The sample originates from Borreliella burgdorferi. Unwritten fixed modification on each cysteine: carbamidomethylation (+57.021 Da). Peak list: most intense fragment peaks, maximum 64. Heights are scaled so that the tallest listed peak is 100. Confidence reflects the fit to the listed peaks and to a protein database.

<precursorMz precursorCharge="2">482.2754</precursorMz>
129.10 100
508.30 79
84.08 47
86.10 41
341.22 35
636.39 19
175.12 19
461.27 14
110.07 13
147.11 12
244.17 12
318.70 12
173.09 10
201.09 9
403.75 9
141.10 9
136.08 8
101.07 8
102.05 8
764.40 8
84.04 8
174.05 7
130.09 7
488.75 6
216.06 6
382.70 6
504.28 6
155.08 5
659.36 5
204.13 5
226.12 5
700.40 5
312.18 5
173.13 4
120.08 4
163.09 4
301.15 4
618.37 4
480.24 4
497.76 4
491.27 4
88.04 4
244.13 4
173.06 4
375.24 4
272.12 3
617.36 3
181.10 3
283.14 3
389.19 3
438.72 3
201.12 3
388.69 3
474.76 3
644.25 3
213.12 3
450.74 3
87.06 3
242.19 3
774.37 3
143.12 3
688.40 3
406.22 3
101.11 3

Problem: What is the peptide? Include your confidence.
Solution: (+42.01)-DGLKPVHR
Estimated probability: 90%

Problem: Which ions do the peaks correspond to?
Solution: imm. K-17 (84.08) | imm. L/I (86.10) | imm. D (88.04) | imm. K (101.11) | imm. H (110.07) | y1 (175.12) | y2 (312.18) | y5^2+ (318.70) | y7^2+ (403.75) | y4-17 (491.27) | y4 (508.30) | y5 (636.39)

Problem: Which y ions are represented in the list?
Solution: y1, y2, y4, y5 and y7.

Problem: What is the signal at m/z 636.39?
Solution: m/z 636.39 is identified as y5, representing the last 5 residues (KPVHR), charge 1+.

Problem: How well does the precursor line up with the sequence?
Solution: The error is +6.7 ppm relative to the theoretical m/z of 482.2722.